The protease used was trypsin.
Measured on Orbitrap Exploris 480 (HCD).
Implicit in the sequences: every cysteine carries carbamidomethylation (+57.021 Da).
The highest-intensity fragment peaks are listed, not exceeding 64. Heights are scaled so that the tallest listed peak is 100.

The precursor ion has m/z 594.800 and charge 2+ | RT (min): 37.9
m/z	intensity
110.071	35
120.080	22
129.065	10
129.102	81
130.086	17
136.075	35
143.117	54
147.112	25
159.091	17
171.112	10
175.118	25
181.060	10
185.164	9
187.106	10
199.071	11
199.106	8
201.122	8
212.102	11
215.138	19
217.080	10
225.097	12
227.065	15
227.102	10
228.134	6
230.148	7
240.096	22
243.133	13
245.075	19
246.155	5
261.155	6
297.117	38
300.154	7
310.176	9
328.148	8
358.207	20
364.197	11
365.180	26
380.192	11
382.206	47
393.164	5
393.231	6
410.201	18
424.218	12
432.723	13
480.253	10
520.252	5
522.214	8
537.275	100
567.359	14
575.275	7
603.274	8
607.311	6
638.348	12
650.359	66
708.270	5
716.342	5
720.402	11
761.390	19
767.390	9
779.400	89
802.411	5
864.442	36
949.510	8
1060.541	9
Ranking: {"[Glu->pyro-Glu]-EQGIEIGSFAR": 0.75}
Peak identities: immonium F = 120.080, y1 = 175.118, a2 = 212.102, b2 = 240.096, y2 = 246.155, b3 = 297.117, int GIE = 300.154, a4 = 382.206, b4 = 410.201, y4 = 480.253, y5-NH3 = 520.252, b5-NH3 = 522.214, y5 = 537.275, y6 = 650.359, y7-H2O = 761.390, y7 = 779.400, y9 = 949.510, y10-NH3 = 1060.541